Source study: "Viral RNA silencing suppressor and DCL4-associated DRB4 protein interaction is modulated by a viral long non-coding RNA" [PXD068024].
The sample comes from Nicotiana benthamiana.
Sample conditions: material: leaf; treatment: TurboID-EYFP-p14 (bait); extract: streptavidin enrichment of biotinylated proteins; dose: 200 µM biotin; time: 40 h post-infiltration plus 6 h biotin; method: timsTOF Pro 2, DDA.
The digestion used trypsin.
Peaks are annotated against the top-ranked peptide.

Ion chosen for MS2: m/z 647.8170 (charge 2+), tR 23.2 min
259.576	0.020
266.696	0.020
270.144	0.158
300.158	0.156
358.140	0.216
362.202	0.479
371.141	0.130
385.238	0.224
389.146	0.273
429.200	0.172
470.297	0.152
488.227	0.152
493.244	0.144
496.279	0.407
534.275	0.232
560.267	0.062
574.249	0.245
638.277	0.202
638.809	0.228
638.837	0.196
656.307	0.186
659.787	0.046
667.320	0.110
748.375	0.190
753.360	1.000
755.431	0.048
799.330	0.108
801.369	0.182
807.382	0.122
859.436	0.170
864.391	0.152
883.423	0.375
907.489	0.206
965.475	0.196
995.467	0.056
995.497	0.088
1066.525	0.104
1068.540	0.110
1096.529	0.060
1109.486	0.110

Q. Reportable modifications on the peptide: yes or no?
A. No, nothing to report.

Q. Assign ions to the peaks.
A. [(362.202, "y3"), (493.244, "y4"), (656.307, "y5"), (753.360, "y6"), (1066.525, "y9"), (300.158, "b3"), (864.391, "y7-H2O"), (429.200, "DALE internal")]

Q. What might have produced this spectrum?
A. LDALEPYMSQK
How sure: secure

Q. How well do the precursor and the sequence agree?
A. The error is -6.2 ppm relative to the theoretical m/z of 647.8210.

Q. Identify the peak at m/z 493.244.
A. m/z 493.244 is labelled y4, which refers to the last 4 residues (MSQK), charge 1+.

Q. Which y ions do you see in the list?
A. y3, y4, y5, y6 and y9.